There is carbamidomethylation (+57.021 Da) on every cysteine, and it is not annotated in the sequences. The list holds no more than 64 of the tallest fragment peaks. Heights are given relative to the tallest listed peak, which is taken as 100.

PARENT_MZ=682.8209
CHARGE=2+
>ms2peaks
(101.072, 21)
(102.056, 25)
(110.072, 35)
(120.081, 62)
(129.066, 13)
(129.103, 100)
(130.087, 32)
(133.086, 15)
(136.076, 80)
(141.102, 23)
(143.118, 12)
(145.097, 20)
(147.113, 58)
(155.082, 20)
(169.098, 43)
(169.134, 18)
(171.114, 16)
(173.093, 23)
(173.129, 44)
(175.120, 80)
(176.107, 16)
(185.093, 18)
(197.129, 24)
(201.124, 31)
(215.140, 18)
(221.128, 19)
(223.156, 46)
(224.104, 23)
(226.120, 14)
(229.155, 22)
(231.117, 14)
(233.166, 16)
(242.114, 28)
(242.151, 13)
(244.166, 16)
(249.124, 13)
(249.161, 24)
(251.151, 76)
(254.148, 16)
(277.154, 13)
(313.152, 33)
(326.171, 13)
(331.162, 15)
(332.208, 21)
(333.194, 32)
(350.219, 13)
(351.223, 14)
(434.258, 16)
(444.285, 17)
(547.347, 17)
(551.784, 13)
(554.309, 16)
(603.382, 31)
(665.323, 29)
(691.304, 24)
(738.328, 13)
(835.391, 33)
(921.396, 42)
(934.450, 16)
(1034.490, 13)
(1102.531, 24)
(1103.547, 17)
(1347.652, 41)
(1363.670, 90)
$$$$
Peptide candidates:
* ATSAITEAGDDWK [0.99]
Molecular formula: C58H89N15O23; Calculated mass: 1363.6256 Da; Precursor error: +1.2 ppm; Matched intensity: 26%; From protein: Nuclear pore complex protein Nup160 (NUP160, Q12769); Protein positions: 983-995; Species: Homo sapiens; Precursor neutral mass: 1363.627 Da; Termini: one end was not made by the enzyme; Order not fixed by the main ion series: A1-T2, S3-A4, T6-E7, A8-D11
Peak assignments:
  147.113 y1
  333.194 y2
  691.304 y6
  921.396 y8
  1034.490 y9
  173.093 b2
  331.162 b4
  129.103 y1-18
  130.087 y1-17
  155.082 b2-18
  242.114 b3-18
  313.152 b4-18
  145.097 a2
  102.056 Imm-E

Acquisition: The sample is from Homo sapiens. The study maps chromatin-bound STAG1 (SA1) interaction partners in HCT116 cells with and without acute auxin-induced RAD21 (cohesin) degradation. SA1 immunoprecipitations from untreated, auxin-treated, control siRNA and SA1 siRNA cells, plus IgG mock pulldowns, were compared by label-free quantification in three biological replicates. Conditions of this sample: strain: HCT116 RAD21-mAID-mClover OsTIR1; material: chromatin-bound protein immunoprecipitate. The proteins were cleaved with trypsin. Note that the instrument was Q Exactive. These are deconvoluted peaks, so an ion of higher charge, the precursor included, can appear at its 1+ m/z.